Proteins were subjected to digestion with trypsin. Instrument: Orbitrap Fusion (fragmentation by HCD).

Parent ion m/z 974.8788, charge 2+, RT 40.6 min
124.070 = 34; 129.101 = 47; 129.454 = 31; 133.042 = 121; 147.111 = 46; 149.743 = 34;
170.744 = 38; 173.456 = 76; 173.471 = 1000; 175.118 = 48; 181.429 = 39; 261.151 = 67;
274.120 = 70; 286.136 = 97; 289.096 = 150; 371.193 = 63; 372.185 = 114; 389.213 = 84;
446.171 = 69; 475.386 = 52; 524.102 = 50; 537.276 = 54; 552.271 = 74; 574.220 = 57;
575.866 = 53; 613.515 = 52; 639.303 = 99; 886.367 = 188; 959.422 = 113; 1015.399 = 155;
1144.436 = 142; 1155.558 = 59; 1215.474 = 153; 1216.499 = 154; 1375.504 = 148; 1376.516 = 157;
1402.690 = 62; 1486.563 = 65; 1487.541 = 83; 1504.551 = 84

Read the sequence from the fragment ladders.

With a charge of 2+, the precursor at m/z 974.8788 amounts to 1947.743 Da as a neutral molecule.

y ions: C-terminus first, starting mass water plus a proton (19.018):
y1 147.111: +128.093 = K
y2 261.151: +114.040 = N
y3 389.213: +128.062 = Q
y4 552.271: +163.058 = Y
y5 639.303: +87.032 = S
y7 886.367: +247.064 = possibly C(+57.02) + S
y8 1015.399: +129.032 = E
y9 1144.436: +129.037 = E
y10 1215.474: +71.038 = A
y11 1375.504: +160.030 = C(+57.02)
End of the y ladder to MH+: 573.25 = an open gap

b ions, from the N-terminus, starting at a proton (1.007):
b? 286.136: +285.129 = possibly E + R, or V + W
b? 446.171: +160.035 = C(+57.02)
b? 574.220: +128.049 = Q

Putting the steps together: [285.129 Da]C[Carbamidomethyl]QC[Carbamidomethyl]AEE[247.064 Da]SYQNK. This is not a full sequence.

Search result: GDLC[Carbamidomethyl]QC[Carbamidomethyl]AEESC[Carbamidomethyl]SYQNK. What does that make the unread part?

285.129 Da is GDL, whose residues add up to 285.132.
247.064 Da is SC[Carbamidomethyl], whose residues add up to 247.063.
The whole peptide comes to 1947.740 Da, against 1947.743 measured.

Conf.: almost certain, 99%
Peaks accounted for:
129.101 y1-H2O
133.042 imm(C(cam))
147.111 y1
261.151 y2
286.136 b3
372.185 y3-NH3
389.213 y3
446.171 b4
552.271 y4
574.220 b5
639.303 y5
886.367 y7
1015.399 y8
1144.436 y9
1215.474 y10
1375.504 y11
1376.516 y11 M+1
1486.563 y12-NH3